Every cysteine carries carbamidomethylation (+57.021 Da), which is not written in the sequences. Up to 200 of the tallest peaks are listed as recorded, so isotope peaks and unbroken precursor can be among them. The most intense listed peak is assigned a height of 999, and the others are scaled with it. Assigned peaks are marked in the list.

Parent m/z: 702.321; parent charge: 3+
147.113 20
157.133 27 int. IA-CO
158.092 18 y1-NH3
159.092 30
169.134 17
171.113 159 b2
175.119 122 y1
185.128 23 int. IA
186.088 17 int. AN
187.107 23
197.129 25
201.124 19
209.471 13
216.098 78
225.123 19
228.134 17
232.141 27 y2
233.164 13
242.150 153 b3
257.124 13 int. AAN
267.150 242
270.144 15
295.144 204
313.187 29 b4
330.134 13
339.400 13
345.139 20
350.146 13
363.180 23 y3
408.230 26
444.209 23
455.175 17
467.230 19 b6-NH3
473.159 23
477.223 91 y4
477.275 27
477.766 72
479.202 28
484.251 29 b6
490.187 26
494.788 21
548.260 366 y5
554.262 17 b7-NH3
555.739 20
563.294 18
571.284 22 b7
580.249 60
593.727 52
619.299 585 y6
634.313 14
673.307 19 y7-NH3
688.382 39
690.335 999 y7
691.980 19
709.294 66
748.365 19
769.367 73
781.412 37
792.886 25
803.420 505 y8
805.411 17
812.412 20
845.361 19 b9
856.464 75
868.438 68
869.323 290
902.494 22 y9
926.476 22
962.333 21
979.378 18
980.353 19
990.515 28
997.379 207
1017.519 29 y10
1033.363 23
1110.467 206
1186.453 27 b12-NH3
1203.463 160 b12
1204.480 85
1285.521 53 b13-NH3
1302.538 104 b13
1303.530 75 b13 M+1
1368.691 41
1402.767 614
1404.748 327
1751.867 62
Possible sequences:
1) AVAAGNSCNQDDVIAAANMGR [99%]
Mods: only the fixed ones
Chemical formula: C82H137N29O32S2
Calculated mass: 2103.9426 Da
Matched intensity: 51%
Protein's organism: Nematostella vectensis
Measured neutral mass: 2103.941 Da
Order not shown by the fragments: A1-V2, G5-N6, C8-N9, Q10-D11

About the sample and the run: Sample from Nematostella vectensis. Proteolytic enzyme: trypsin. Analysis was carried out on Q Exactive. Multiply charged fragments may be listed at their singly charged m/z, since the data were charge-deconvoluted.